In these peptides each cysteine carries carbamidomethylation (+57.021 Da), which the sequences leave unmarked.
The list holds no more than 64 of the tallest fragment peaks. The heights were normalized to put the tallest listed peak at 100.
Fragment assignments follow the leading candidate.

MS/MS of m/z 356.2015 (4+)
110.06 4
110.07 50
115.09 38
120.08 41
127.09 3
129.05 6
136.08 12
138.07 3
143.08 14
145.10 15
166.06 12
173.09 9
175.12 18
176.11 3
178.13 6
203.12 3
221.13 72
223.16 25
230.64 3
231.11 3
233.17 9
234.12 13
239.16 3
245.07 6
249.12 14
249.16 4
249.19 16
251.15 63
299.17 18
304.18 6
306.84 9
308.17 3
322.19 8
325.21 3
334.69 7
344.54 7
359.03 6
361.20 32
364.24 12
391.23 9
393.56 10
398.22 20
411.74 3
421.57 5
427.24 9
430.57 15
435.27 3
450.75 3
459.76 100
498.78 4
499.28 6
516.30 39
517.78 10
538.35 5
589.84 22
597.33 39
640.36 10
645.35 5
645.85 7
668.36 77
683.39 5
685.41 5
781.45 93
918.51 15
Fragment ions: 459.76 (y_7++), 781.45 (y_6), 668.36 (y_5), 221.13 (internal TF-CO), 251.15 (internal LH), 110.07 (immonium H), 120.08 (immonium F), 597.33 (y_4), 516.30 (y_8++), 115.09 (a_2), 361.20 (y_2), 223.16 (internal LH-CO), 589.84 (y_9++), 398.22 (internal FLH), 299.17 (y_4++), 175.12 (y_1), 145.10 (internal AT-CO), 918.51 (y_7), 143.08 (b_2), 249.12 (internal TF), 364.24 (internal LHL), 640.36 (y_10++), 393.56 (y_9+++), 427.24 (y_10+++), 173.09 (internal AT), 391.23 (y_6++), 306.84 (y_7+++), 322.19 (internal HLA), 334.69 (y_5++), 344.54 (y_8+++), 231.11 (internal TF-H2O), 230.64 (y_3++), 308.17 (internal AHV), 435.27 (internal LHLA)
Candidate peptides:
* AATFLHLAHVWR | 0.99
Molecular formula: C68H100N20O14 | Explained intensity: 83% | Backbone bonds with an ion: 10 of 11 | From protein: ELMO domain-containing protein 3 (ELMOD3, Q96FG2) | Neutral mass: 1420.777 Da

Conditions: The biological material was derived from Homo sapiens. MS2 fragmentation method: HCD.